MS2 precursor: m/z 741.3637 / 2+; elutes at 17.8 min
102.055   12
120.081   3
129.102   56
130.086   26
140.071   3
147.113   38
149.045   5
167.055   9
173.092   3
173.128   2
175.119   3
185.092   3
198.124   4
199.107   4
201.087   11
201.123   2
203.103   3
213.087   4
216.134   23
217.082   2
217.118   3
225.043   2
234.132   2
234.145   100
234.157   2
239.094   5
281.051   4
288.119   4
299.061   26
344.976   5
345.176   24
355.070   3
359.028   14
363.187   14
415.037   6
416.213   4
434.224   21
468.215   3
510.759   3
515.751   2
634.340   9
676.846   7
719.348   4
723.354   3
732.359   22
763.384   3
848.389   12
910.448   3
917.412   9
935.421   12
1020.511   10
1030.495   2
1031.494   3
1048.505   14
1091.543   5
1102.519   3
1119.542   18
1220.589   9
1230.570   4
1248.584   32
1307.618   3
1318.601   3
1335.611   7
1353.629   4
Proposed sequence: ETANRFESIAESK
ID confidence: firm, 99%
Lower-ranked matches: -
Modifications: none | Molecular formula: C62H100N18O24 | Calculated mass: 1480.7158 Da | Cleavages seen: 9 of 12 | Protein: Exported protein (VSAL_II0512, B6ERD3) | Observed mass: 1480.713 Da
Matched peaks: 234.15 = y2, 129.10 = y1-H2O, 147.11 = y1, 1248.58 = b11, 130.09 = y1-NH3, 345.18 = y3-H2O, 216.13 = y2-H2O, 732.36 = prec-H2O++, 434.22 = y4, 1119.54 = b10, 1048.51 = b9, 363.19 = y3, 102.06 = a1, 935.42 = b8, 848.39 = b7, 201.09 = int(AE), 1020.51 = a9, 634.34 = y6, 1220.59 = a11, 917.41 = b8-H2O, 1335.61 = b12, 676.85 = y12++, 1091.54 = a10, 288.12 = int(AES), 1230.57 = b11-H2O, 416.21 = y4-H2O, 719.35 = b6, 213.09 = b2-H2O, 173.09 = int(TA), 120.08 = imm. F, 763.38 = y7, 1318.60 = b12-NH3, 910.45 = y8, 1102.52 = b10-NH3, 468.22 = b8++, 1307.62 = a12, 217.12 = y2-NH3, 203.10 = a2, 217.08 = int(ES), 515.75 = b9-H2O++, 201.12 = int(SI), 173.13 = int(SI-CO), 1030.50 = b9-H2O

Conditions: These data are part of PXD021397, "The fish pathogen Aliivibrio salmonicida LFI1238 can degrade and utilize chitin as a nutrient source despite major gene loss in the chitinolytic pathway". Sample source (organism): Aliivibrio salmonicida LFI1238. Enzymatic digestion was performed using trypsin. Fragmentation was carried out by HCD, with Q Exactive as the instrument.